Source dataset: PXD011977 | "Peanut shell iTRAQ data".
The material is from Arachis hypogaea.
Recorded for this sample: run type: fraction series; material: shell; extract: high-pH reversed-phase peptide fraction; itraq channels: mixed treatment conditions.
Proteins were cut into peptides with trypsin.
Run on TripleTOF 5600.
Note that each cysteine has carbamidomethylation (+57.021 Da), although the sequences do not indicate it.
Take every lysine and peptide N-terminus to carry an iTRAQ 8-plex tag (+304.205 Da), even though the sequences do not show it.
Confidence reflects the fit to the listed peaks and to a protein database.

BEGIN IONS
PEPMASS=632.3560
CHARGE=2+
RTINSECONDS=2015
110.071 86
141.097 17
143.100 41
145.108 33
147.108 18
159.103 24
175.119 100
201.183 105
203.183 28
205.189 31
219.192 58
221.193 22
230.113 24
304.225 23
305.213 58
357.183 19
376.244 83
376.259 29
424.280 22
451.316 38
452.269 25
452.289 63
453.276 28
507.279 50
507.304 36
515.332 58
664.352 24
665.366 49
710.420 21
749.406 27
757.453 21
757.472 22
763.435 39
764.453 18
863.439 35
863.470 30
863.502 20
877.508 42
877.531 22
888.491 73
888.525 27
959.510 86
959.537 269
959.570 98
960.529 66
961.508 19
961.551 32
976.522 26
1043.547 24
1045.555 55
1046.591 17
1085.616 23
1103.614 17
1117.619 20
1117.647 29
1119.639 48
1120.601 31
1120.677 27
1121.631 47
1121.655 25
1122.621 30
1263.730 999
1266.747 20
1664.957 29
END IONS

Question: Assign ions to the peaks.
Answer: y1 +R 175.119, y4 +NIL 515.332, y6 +LE 757.453, y7 +M 888.491, b1 +A 376.244, b2 +M 507.279, b4 +LE 749.406, b5 +N 863.470, b6 +I 976.522, b6-NH3 959.510, prec 1263.730, intact tag 305.213, b6-NH3 iso1 960.529

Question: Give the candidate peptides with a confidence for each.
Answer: AMLENILR
Match confidence: firm

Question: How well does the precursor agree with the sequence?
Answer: The calculated m/z is 632.3734, so the error is -27.6 ppm.

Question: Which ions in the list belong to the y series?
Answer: y1, y4, y6 and y7.